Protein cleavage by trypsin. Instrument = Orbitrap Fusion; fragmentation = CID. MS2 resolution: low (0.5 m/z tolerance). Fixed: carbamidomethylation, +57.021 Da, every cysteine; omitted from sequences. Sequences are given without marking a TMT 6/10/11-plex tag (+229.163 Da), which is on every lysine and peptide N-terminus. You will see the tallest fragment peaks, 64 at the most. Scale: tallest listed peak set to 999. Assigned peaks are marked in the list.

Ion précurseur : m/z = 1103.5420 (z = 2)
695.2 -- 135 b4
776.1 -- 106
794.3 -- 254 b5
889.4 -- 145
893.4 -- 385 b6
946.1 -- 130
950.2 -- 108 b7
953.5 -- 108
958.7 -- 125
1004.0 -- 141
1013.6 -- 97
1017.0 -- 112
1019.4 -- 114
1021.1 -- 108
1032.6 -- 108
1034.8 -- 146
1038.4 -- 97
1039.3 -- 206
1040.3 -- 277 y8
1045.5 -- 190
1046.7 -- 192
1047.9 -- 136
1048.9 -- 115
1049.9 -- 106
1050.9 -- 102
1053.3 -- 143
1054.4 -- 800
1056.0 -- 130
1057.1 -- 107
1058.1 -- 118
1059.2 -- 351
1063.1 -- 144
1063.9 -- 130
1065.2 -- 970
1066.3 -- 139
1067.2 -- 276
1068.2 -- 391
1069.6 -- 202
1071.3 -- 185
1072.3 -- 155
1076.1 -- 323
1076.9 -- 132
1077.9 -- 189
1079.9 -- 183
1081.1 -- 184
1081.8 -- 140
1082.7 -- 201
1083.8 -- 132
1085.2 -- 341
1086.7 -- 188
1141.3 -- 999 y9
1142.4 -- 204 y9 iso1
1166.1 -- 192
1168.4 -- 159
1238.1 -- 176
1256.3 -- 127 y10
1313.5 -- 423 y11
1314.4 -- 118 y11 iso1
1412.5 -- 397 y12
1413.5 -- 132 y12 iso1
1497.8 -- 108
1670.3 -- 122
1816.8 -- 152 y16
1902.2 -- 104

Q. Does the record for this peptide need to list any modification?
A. No.

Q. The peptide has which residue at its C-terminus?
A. R, that is, arginine.

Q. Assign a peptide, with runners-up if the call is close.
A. CFGTVVGDTPAYLYEER, 99%